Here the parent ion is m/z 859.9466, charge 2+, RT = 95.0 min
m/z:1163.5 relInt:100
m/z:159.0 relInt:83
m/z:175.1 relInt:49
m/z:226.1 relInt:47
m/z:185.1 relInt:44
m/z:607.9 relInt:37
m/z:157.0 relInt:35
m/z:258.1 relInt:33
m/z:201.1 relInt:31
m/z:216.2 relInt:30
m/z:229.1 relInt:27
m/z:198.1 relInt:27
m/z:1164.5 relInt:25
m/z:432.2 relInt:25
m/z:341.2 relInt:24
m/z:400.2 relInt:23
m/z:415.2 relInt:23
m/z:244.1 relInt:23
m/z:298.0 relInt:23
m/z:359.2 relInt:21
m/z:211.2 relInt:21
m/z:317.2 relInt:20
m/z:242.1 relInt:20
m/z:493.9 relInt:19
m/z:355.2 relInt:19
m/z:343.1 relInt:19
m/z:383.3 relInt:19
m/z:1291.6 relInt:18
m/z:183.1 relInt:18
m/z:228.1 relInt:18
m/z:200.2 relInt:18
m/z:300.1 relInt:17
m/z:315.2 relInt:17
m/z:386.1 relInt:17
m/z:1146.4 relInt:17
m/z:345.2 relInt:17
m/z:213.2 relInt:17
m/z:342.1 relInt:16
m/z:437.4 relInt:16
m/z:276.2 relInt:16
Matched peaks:
157.0 → a2 or y1-H2O
159.0 → immonium W
175.1 → y1
185.1 → b2
242.1 → b3
345.2 → y3
400.2 → a4
415.2 → y4-NH3
432.2 → y4
1163.5 → y10
1164.5 → y10 isotope
1291.6 → y11
Sequence: ALGWKPQETFESGIR, 0.99
PTMs: none | Formula: C78H119N21O23 | Intensity explained: 42% | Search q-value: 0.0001 | Taxon: Escherichia coli | Measured neutral mass: 1717.879 Da | Residues whose order the peaks leave open: A1-L2, P6-E11, G13-I14

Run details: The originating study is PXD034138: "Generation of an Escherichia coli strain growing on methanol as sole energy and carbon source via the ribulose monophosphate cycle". The sample was taken from Escherichia coli. Cell pellets were lysed in 8 M urea by sonication, then reduced (TCEP), alkylated (iodoacetamide) and digested with trypsin. Peptides were desalted on C18 and analysed by nanoLC (M-Class, C18) on an Orbitrap Fusion Lumos. Sample details: material: cells. Proteolysis was carried out with trypsin. MS used: Orbitrap Fusion Lumos. The fragment scans are low resolution (about ±0.5 m/z).